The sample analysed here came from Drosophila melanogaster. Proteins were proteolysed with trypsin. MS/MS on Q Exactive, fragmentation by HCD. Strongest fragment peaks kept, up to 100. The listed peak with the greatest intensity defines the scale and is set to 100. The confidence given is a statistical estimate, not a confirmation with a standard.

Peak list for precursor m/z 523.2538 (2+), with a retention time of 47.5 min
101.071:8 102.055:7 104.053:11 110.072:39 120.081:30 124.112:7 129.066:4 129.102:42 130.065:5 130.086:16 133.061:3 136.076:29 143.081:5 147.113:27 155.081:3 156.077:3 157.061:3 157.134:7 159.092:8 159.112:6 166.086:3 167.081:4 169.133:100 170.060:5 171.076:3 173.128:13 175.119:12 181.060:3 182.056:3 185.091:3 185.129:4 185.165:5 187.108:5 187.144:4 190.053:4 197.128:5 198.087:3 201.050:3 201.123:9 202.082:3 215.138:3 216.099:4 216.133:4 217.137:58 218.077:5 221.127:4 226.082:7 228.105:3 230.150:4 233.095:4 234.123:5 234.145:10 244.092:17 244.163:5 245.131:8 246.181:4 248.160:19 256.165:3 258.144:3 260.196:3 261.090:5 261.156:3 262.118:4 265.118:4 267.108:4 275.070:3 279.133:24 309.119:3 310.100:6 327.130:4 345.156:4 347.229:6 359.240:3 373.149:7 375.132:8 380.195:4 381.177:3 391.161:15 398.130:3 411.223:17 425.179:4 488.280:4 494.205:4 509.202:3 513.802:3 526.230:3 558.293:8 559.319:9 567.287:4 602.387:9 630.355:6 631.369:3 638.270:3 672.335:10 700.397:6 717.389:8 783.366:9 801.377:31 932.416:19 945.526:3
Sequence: LMENFYTK
Estimated probability: 99%
Alternatives: none close
Chemical formula: C48H72N10O14S
Calculated monoisotopic mass: 1044.4950 Da
Explained intensity: 42%
Bond coverage: 7 of 7
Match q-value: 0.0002
Observed mass: 1044.493 Da
Peak assignments: a2 (217.137), y1-H2O (129.102), y6 (801.377), imm. F (120.081), imm. Y (136.076), y1 (147.113), y7 (932.416), y2 (248.160), y3 (411.223), y1-NH3 (130.086), internal ENF (391.161), imm. M (104.053), y5 (672.335), y6-H2O (783.366), y4 (558.293), b2 (245.131), internal MEN (375.132), internal ENF-H2O (373.149), imm. E (102.055), y2-H2O (230.150), internal NFY (425.179), internal NFYT (526.230)